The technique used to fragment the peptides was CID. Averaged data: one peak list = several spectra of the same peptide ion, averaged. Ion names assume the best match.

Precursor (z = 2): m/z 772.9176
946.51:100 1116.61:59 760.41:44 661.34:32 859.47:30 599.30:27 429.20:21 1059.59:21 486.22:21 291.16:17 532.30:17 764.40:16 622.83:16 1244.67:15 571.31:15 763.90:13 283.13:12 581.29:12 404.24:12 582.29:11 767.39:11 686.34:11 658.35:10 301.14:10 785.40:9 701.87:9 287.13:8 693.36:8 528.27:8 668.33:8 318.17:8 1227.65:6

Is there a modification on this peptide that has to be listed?
No, there is none to report.

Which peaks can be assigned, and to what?
283.13 [b4-H2O], 287.13 [int SAQ], 291.16 [y3], 301.14 [b4], 404.24 [y4], 429.20 [b5], 486.22 [b6], 532.30 [y5], 571.31 [a7], 581.29 [b7-H2O], 599.30 [b7], 622.83 [y12++], 658.35 [y13++], 661.34 [y6], 668.33 [b8-H2O], 686.34 [b8], 693.36 [y14-NH3++], 701.87 [y14++], 760.41 [y7], 763.90 [p-H2O++], 764.40 [p-H2O++ iso1], 767.39 [b9-H2O], 785.40 [b9], 859.47 [y8], 946.51 [y9], 1059.59 [y10], 1116.61 [y11], 1227.65 [y12-NH3], 1244.67 [y12]

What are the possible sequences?
AASAQGISVVEQISGK [confident, 99%]

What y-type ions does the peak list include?
y3, y4, y5, y6, y7, y8, y9, y10, y11, y12, y13 and y14.

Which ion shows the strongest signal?
Peak at m/z 946.51, assigned y9: the last 9 residues (SVVEQISGK), charge 1+.